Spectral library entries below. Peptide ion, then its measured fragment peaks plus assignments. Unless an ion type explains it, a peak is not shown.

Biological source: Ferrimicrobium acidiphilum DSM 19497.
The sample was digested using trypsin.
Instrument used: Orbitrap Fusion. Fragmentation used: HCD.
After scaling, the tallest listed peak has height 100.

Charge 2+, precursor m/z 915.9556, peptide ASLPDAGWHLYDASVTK
147.1126: 4.15 <y1>
213.0859: 5.89 <PD internal>
248.1594: 15.53 <y2>
254.1499: 8.08 <b3-H2O>
434.2602: 5.41 <y4>
505.2999: 12.05 <y5>
517.2617: 8.17 <y9++>
555.2776: 4.90 <b6>
674.3400: 16.20 <y12++>
780.3784: 100.00 <y14++>
783.3907: 14.45 <y7>
836.9222: 17.38 <y15++>
896.4795: 15.38 <y8>
906.9532: 17.02 <prec-H2O++>
907.4393: 17.09 <prec-NH3++>
1033.5258: 21.77 <y9>
1048.5153: 7.02 <b10>
1219.5985: 6.86 <y10>
1276.6356: 15.32 <y11>
1326.6167: 11.48 <b12>
1347.6575: 8.51 <y12>
1397.6732: 5.94 <b13>
1559.7402: 26.08 <y14>
How sure: 99%

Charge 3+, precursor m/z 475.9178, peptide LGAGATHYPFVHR
136.0757: 11.29 <imm Y>
143.1178: 5.33 <a2>
171.1130: 23.94 <b2>
175.1198: 6.92 <y1>
328.1924: 9.35 <y5++>
478.2536: 7.94 <y7++>
592.8046: 26.81 <y10++>
628.3232: 30.52 <y11++>
628.8236: 32.69 <y11++ 13C>
648.3248: 17.68 <y12-NH3++>
655.3719: 90.72 <y5>
656.8342: 84.23 <y12++>
657.3341: 100.00 <y12++ 13C>
818.4328: 34.89 <y6>
955.4875: 11.07 <y7>
How sure: 99%

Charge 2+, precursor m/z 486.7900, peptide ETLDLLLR
102.0548: 3.76 <a1>
175.1189: 24.89 <y1>
201.1241: 6.04 <LD-CO internal>
203.1028: 11.43 <a2>
213.0867: 10.53 <b2-H2O>
229.1179: 9.86 <LD internal>
231.0969: 4.52 <b2>
288.2034: 21.58 <y2>
326.1726: 6.25 <b3-H2O>
342.2001: 4.97 <LDL internal>
401.2879: 52.20 <y3>
441.1977: 22.89 <b4-H2O>
514.3730: 67.48 <y4>
629.3994: 100.00 <y5>
742.4857: 54.44 <y6>
843.5314: 7.64 <y7>
How sure: 99%

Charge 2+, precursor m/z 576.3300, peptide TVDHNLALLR
110.0708: 57.17 <imm H>
173.1281: 66.24 <a2>
175.1185: 31.22 <y1>
201.1227: 17.57 <b2>
316.1504: 7.95 <b3>
401.2883: 8.35 <y3>
418.7593: 64.11 <y7++>
425.2178: 9.51 <a4>
453.2082: 9.82 <b4>
467.2701: 12.74 <y8-H2O++>
467.7617: 9.00 <y8-NH3++>
472.3220: 22.81 <y4>
476.2728: 93.38 <y8++>
525.8093: 16.81 <y9++>
567.2409: 8.52 <b5>
567.3270: 22.03 <prec-H2O++>
567.8240: 23.53 <prec-NH3++>
585.4113: 31.71 <y5>
699.4530: 84.33 <y6>
751.3735: 8.91 <b7>
836.5162: 42.43 <y7>
864.4639: 9.79 <b8>
951.5381: 100.00 <y8>
How sure: 99%